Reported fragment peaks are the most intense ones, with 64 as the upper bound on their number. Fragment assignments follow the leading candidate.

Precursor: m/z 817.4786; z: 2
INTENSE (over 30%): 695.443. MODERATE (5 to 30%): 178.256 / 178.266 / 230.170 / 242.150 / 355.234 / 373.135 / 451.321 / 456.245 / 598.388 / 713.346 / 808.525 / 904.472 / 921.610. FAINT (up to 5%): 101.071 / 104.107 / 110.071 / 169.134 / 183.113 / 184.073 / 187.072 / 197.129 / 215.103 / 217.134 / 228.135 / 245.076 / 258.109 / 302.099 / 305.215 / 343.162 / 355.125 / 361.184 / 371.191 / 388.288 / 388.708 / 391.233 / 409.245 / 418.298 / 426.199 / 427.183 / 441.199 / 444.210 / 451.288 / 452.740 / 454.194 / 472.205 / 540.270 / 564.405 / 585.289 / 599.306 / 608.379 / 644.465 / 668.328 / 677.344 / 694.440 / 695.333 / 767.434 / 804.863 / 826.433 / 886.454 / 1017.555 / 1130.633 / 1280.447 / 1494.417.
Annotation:
m/z 101.071: a2
m/z 187.072: int GE
m/z 215.103: int DV
m/z 228.135: int VQ
m/z 242.150: int QL
m/z 245.076: int ED
m/z 258.109: b3
m/z 302.099: int GED
m/z 305.215: whole tag
m/z 343.162: int DVQ
m/z 355.125: b4-H2O
m/z 355.234: int QLL
m/z 373.135: b4
m/z 444.210: a5
m/z 451.321: y1
m/z 454.194: b5-H2O
m/z 456.245: int DVQL
m/z 472.205: b5
m/z 598.388: y2
m/z 695.333: b7-H2O
m/z 695.443: y3
m/z 713.346: b7
m/z 808.525: y4
m/z 826.433: b8
m/z 921.610: y5
Call: AGEDVQLLIPFK(+304.21) (prob. 0.99)
Cleavages seen: 8 of 11
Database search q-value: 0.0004
Protein: Titin (Ttn, A2ASS6)
Species: Mus musculus
Order not fixed by the main ion series: A1-E3, Q6-L7

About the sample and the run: Source organism: Mus musculus. The study asks how mutant CHCHD10 drives metabolic rewiring and the mitochondrial integrated stress response in the heart before bioenergetic failure. Heart tissue from CHCHD10 knock-in mutant mice and wild-type controls was profiled by proteomics. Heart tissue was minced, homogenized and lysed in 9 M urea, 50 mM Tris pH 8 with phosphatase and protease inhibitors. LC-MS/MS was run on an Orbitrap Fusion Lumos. Proteins were subjected to digestion with trypsin. Precursors were fragmented using HCD; instrument: Orbitrap Fusion Lumos.